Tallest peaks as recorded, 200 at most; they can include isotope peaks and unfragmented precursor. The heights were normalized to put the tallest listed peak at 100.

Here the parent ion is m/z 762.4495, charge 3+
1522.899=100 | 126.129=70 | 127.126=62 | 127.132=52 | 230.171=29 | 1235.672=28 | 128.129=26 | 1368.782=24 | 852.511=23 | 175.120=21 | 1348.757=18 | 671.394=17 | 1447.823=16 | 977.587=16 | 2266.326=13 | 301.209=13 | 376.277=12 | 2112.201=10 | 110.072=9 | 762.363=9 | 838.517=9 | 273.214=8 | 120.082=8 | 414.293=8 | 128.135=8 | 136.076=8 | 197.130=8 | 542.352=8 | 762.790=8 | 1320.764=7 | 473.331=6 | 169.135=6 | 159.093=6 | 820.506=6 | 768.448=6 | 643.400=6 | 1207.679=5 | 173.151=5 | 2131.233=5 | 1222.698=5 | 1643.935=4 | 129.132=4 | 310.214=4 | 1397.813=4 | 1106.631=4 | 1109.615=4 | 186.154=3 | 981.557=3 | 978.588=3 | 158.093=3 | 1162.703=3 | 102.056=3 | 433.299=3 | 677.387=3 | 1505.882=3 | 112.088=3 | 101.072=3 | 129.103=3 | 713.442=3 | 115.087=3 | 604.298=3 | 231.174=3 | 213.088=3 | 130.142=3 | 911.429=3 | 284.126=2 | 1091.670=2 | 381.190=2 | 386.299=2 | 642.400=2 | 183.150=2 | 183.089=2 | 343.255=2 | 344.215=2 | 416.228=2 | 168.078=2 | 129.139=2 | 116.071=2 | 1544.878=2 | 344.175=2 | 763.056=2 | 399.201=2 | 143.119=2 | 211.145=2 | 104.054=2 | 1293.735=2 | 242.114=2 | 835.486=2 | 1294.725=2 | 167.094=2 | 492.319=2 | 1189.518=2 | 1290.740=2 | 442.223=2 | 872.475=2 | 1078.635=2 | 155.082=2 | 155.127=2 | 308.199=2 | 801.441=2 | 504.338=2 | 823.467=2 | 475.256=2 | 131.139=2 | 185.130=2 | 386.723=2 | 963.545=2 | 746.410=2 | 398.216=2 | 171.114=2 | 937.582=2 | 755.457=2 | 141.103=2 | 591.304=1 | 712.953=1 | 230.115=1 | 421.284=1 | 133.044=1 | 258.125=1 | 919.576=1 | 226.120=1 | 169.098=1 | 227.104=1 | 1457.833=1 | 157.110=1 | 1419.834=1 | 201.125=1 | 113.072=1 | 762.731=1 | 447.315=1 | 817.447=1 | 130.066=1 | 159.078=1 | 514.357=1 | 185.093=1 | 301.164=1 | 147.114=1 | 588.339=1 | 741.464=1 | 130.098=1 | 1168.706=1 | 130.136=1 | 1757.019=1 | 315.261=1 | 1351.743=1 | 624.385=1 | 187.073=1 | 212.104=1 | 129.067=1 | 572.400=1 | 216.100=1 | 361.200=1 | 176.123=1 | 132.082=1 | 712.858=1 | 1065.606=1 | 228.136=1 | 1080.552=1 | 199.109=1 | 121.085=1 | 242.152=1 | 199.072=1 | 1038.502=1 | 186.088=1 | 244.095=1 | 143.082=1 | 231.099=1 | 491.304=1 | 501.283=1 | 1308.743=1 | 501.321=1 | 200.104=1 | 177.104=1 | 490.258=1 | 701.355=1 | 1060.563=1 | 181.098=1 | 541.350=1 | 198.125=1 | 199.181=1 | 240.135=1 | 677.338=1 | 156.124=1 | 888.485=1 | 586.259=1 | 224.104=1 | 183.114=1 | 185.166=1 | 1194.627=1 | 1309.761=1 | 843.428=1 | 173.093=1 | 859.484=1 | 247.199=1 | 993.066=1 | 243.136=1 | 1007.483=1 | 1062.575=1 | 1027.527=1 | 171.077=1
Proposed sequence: [+229.1629]-AGK[+229.1629]FDEEIVPVLIP[+15.9949]QR (fair, 75%)
Identified fragments: 175.12 -> y1, 416.23 -> y3, 642.40 -> y5, 741.46 -> y6, 838.52 -> y7, 937.58 -> y8, 993.07 -> y15^2+, 301.21 -> b1, 977.59 -> b5, 1106.63 -> b6, 1235.67 -> b7, 1348.76 -> b8, 1447.82 -> b9, 1544.88 -> b10, 1643.94 -> b11, 1757.02 -> b12, 157.11 -> y1-H2O, 158.09 -> y1-NH3, 398.22 -> y3-H2O, 399.20 -> y3-NH3, 200.10 -> y3-NH3^2+, 1290.74 -> y11-H2O, 273.21 -> a1, 1078.64 -> a6, 1207.68 -> a7, 1320.76 -> a8, 1419.83 -> a9, 310.21 -> internal IVP, 677.39 -> internal GK[+229.1629]FD, 101.07 -> immonium Q, 102.06 -> immonium E, 112.09 -> immonium R-NH3, 120.08 -> immonium F, 230.17 -> whole tag, 126.13 -> reporter ion, 127.13 -> reporter ion, 127.13 -> reporter ion, 128.13 -> reporter ion, 128.14 -> reporter ion, 129.13 -> reporter ion, 129.14 -> reporter ion, 130.14 -> reporter ion, 130.14 -> reporter ion, 131.14 -> reporter ion, 121.09 -> immonium F iso1, 176.12 -> y1 iso1, 231.17 -> whole tag iso1, 978.59 -> b5 iso1

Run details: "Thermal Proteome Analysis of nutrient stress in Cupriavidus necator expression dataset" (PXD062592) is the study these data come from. Organism: Cupriavidus necator H16. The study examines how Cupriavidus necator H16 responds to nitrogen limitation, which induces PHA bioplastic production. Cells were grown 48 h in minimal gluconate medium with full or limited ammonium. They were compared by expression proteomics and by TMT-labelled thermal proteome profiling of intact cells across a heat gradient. Conditions of this sample: strain: H16; material: cells. The peptides come from proteins digested with trypsin. The mass spectrometer was Q Exactive. Peaks come from MaxQuant's processed lists, in which most multiply charged fragments are given as 1+.